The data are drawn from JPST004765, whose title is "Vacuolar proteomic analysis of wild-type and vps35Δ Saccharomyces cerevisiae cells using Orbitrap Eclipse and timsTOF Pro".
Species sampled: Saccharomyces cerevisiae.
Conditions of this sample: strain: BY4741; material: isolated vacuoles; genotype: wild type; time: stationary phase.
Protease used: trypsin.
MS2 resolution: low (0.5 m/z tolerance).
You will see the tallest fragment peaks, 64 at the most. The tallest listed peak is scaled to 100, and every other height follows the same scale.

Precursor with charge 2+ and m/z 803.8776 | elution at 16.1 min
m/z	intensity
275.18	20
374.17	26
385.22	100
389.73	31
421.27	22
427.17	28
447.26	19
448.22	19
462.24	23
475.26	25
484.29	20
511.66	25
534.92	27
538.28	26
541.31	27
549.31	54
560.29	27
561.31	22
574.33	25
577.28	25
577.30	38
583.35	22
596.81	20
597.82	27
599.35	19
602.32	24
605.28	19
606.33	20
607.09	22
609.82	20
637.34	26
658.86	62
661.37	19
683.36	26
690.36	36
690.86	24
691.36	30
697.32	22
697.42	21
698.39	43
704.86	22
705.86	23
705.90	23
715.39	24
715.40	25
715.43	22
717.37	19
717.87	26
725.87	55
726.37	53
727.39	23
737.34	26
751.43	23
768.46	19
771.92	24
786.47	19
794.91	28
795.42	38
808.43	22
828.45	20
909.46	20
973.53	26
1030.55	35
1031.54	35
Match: GVAEGYGFQDVVHQT
Est. probability: 99%
Elemental formula: C71H103N19O24 | Error: -1.1 ppm | Share of listed intensity explained: 28% | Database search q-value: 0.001 | Source protein: Mitochondrial hydrolase YKR070W (YKR070W, P36151) | Organism: Saccharomyces cerevisiae | Order not shown by the fragments: G1-V2, E4-Y6, F8-Q9, H13-T15
What each peak is: {"385.22": "y_3", "725.87": "y_13 2+", "549.31": "a_6", "698.39": "y_6", "577.30": "b_6", "690.36": "y_12 2+", "1030.55": "y_9", "794.91": "parent-H2O 2+", "973.53": "y_8", "583.35": "y_5", "808.43": "y_7-H2O", "484.29": "y_4", "909.46": "b_9"}